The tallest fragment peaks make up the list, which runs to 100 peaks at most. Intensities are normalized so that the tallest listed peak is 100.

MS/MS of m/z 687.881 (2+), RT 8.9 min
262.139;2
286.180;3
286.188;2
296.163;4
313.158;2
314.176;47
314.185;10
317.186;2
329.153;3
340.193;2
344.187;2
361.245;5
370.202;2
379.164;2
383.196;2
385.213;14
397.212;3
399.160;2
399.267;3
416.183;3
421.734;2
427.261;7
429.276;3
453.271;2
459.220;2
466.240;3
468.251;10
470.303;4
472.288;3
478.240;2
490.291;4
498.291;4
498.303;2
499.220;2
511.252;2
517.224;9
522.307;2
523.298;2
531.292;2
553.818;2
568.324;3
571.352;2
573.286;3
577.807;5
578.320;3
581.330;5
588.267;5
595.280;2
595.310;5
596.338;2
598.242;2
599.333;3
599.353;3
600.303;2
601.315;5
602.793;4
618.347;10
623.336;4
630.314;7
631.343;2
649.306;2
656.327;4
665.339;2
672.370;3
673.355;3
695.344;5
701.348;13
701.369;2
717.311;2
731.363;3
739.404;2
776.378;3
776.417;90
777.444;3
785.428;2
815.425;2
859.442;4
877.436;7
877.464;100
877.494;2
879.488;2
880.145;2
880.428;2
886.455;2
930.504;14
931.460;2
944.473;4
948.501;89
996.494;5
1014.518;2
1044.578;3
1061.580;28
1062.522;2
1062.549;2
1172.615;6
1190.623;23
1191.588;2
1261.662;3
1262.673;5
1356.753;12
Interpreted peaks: 361.245 -> y3 +ITK; 490.291 -> y4 +E; 618.347 -> y5 +Q; 776.417 -> y7 +SA; 877.464 -> y8 +T; 948.501 -> y9 +A; 1061.580 -> y10 +L; 531.292 -> y10^2; 1190.623 -> y11 +E; 1261.662 -> y12 +A; 631.343 -> y12^2; 314.176 -> b3 +IAE; 427.261 -> b4 +L; 498.291 -> b5 +A; 599.333 -> b6 +T; 1014.518 -> b10; 601.315 -> y5-NH3; 859.442 -> y8-H2O; 930.504 -> y9-H2O; 931.460 -> y9-NH3; 466.240 -> y9-NH3^2; 1044.578 -> y10-NH3; 1172.615 -> y11-H2O; 296.163 -> b3-H2O; 581.330 -> b6-H2O; 739.404 -> b8-H2O; 996.494 -> b10-H2O; 286.180 -> a3; 1262.673 -> y12 13C
Suggested sequence: IAELATSAQEITK - 99%
Modifications: none
Calculated mass: 1373.7402 Da
Share of listed intensity explained: 66%
Bond coverage: 9 of 12
Neutral mass: 1373.747 Da

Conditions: Digestion enzyme: trypsin.